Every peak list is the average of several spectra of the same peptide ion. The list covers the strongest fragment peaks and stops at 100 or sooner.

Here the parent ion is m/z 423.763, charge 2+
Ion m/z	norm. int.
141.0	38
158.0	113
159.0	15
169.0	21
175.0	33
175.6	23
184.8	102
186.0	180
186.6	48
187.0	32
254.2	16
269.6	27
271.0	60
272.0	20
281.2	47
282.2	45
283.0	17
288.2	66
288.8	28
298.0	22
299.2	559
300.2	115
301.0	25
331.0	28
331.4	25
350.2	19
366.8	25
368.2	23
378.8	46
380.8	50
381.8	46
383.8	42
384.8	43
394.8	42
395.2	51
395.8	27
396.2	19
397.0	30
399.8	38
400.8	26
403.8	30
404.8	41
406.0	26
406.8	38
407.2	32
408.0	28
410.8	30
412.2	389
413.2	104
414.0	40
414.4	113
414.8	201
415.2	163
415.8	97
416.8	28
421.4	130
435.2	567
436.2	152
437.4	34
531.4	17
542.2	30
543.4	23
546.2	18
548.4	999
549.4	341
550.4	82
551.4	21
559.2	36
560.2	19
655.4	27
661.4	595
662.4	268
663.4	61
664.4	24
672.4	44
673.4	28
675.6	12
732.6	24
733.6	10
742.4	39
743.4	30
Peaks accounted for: y1 175.0, y2 288.2, y3 435.2, y4 548.4, y5 661.4, b2 186.0, b3 299.2, b4 412.2, b5 559.2, b6 672.4, b2-NH3 169.0, b3-H2O 281.2, b4-NH3 395.2, b6-NH3 655.4, a2 or y1-NH3 158.0, parent-H2O++ 414.8, b4 isotope 413.2, y3 isotope 436.2, y4 isotope 549.4, y5 isotope 662.4
Ranking:
1. NALLFLR, 99%
Formula: C40H67N11O9
Calculated monoisotopic mass: 845.5123 Da
Intensity explained: 66%
Residues whose order the peaks leave open: N1-A2

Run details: The sample derives from Danio rerio. Tandem mass spectra were obtained by CID. Fragment tolerance: 0.5 m/z.